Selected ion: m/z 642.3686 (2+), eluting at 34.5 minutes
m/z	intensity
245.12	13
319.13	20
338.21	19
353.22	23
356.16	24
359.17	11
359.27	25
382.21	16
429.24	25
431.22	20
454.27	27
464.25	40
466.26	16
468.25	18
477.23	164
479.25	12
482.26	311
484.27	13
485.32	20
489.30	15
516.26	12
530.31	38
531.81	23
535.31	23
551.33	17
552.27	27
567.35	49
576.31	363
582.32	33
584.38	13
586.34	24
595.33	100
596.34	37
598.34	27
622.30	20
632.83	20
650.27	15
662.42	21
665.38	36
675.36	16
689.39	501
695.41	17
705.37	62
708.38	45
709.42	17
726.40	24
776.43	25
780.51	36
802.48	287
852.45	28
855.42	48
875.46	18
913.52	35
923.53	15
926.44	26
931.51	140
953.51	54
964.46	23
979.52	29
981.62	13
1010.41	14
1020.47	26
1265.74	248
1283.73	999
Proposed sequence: (pyro)-QLKEIIVTNSR [99%]
Modifications: cyclisation to pyroglutamate on the N-terminus
Mass error: -1.4 ppm
Intensity explained: 66%
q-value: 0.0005
Protein match: Iron complex outermembrane recepter protein (SAMN05444388_10522, A0A1M5NIL7)
Protein's organism: Flavobacterium johnsoniae
Measured neutral mass: 1282.723 Da
Stretches of unproven order: Q1-L2, T8-R11
Assigned peaks: y2-NH3 at 245.12, b3 at 353.22, y3-NH3 at 359.17, b4-H2O at 464.25, y8²⁺ at 466.26, y4 at 477.23, b4 at 482.26, y9²⁺ at 530.31, y5 at 576.31, y6 at 689.39, y7 at 802.48, y8-H2O at 913.52, y8 at 931.51, p at 1283.73

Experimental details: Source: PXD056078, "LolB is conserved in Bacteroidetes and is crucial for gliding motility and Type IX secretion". Taxon: Flavobacterium johnsoniae. Protease used: trypsin. MS used: timsTOF Pro.